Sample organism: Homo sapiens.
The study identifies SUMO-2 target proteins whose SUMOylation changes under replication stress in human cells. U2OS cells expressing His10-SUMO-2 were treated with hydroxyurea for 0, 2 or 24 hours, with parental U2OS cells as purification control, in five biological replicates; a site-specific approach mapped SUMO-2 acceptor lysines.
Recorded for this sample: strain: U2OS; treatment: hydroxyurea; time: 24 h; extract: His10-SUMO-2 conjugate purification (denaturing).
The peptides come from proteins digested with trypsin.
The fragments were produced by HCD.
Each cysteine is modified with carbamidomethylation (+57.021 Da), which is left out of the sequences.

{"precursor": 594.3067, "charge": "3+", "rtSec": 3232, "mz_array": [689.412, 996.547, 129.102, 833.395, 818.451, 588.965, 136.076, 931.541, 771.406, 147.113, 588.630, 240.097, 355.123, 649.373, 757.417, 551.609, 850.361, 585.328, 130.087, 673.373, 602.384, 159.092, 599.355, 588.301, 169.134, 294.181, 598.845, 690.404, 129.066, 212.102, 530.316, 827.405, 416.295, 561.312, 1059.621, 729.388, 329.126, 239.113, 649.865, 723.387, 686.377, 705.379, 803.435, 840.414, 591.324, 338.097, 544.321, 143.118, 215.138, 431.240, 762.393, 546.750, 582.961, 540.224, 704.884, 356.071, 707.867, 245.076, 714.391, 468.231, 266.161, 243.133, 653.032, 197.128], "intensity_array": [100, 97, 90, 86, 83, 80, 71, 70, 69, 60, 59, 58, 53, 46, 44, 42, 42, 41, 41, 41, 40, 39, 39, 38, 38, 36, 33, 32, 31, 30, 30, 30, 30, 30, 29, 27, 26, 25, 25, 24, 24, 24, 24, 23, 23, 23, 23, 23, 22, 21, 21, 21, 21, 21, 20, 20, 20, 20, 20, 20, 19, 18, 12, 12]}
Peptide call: (pyro)-QQDETHKLESWLRK (0.99)
Mods: cyclisation to pyroglutamate on the N-terminus
Chemical formula: C78H121N23O25
Monoisotopic mass: 1779.8904 Da
Precursor mass error: +4.4 ppm
Share of listed intensity explained: 56%
Cleavages seen: 11 of 13
Organism: Homo sapiens
Stretches of unproven order: Q1-Q2, L12-R13
Marked peaks: y5 689.412; y1-H2O 129.102; y6 818.451; p-NH3^3+i 588.965; y7 931.541; y12^2 771.406; y1 147.113; p-NH3^3 588.630; b2 240.097; b3 355.123; y10^2 649.373; b7 850.361; y1-NH3 130.087; y4 602.384; imm(W) 159.092; p-H2O^3 588.301; y9^2 598.845; a2 212.102; y8^2 530.316; y3 416.295; y8 1059.621; int TH 239.113; y11-NH3^2 705.379; b3-NH3 338.097; int LE-CO 215.138; y12-H2O^2 762.393; b9^2 546.750; y11-H2O^2 704.884; int DE 245.076; int HK 266.161; int LE 243.133